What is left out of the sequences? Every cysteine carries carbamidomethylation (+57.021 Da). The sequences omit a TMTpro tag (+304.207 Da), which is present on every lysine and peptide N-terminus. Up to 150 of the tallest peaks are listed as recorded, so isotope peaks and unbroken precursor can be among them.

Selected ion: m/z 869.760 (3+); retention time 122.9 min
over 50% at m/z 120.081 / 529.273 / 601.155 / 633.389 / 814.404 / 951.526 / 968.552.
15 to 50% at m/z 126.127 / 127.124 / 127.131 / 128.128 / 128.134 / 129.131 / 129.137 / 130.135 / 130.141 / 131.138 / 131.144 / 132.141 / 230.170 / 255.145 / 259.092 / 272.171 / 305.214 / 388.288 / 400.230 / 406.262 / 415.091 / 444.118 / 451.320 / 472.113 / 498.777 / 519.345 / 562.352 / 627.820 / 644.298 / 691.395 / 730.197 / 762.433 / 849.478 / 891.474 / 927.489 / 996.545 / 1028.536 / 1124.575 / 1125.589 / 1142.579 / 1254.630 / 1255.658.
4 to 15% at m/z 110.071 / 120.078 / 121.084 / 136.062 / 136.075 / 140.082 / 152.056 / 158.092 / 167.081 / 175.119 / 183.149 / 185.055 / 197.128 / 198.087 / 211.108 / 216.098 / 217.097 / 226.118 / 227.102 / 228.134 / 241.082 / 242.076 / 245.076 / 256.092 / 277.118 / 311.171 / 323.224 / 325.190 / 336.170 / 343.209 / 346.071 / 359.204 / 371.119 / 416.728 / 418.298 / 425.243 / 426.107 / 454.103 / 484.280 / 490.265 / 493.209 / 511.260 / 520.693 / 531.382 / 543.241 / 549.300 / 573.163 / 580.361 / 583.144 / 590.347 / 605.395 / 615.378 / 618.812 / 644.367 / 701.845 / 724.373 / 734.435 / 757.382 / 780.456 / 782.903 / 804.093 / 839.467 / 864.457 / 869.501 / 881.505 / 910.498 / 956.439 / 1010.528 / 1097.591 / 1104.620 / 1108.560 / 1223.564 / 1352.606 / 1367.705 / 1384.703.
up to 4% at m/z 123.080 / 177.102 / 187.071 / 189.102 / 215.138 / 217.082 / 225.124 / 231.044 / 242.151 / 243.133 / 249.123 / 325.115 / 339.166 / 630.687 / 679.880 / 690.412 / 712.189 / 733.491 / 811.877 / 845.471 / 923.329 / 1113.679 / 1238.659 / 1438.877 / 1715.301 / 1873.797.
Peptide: TLNFS[Phospho]FEELNTLGLDEGAPR
Confidence in the match: 0.99
Cleavages seen: 17 of 19
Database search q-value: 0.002
Precursor neutral mass: 2606.258 Da
Order not fixed by the main ion series: S5-E7
Identified fragments: 814.404 y_8, 633.389 b_3, 529.273 y_5, 120.081 Imm-F, 927.489 y_9, 127.124 reporter, 1142.579 y_11, 130.141 reporter, 1125.589 b_7-H3PO4, 132.141 reporter, 130.135 reporter, 131.144 reporter, 126.127 reporter, 129.137 reporter, 849.478 b_5-H3PO4, 127.131 reporter, 129.131 reporter, 1124.575 y_11-H2O, 128.134 reporter, 1028.536 y_10, 131.138 reporter, 128.128 reporter, 272.171 y_2, 255.145 y_2-NH3, 400.230 y_4, 996.545 b_6-H3PO4, 305.214 cleaved tag, 1254.630 b_8-H3PO4, 444.118 int(S[Phospho]FE), 406.262 b_1, 1255.658 y_12, 519.345 b_2, 644.298 y_6, 259.092 int(EE), 241.082 int(EE-H2O), 216.098 int(NT), 426.107 int(S[Phospho]FE-H2O), 175.119 y_1, 1367.705 b_9-H3PO4, 615.378 b_3-H2O, 573.163 int(S[Phospho]FEE), 757.382 y_7, 780.456 b_4, 197.128 int(TL-H2O), 228.134 int(LN), 198.087 int(NT-H2O), 1352.606 b_8, 277.118 int(FE), 1223.564 b_7, 605.395 a_3, 343.209 y_3, 245.076 int(DE), 511.260 y_5-H2O, 226.118 int(GAP), 1010.528 y_10-H2O, 121.084 Imm-F 13C, 1384.703 y_13, 158.092 y_1-NH3, 249.123 int(FE-CO), 217.082 int(DE-CO), 187.071 int(EG), 215.138 int(TL), 225.124 int(EL-H2O), 243.133 int(EL)

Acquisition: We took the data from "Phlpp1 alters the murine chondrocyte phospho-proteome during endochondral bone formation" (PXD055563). The material is from Mus musculus. The sample: material: chondrocytes; extract: phosphopeptide enriched (Fe-NTA); fraction: 10. Digestion: trypsin. The mass spectrometer was Orbitrap Fusion Lumos.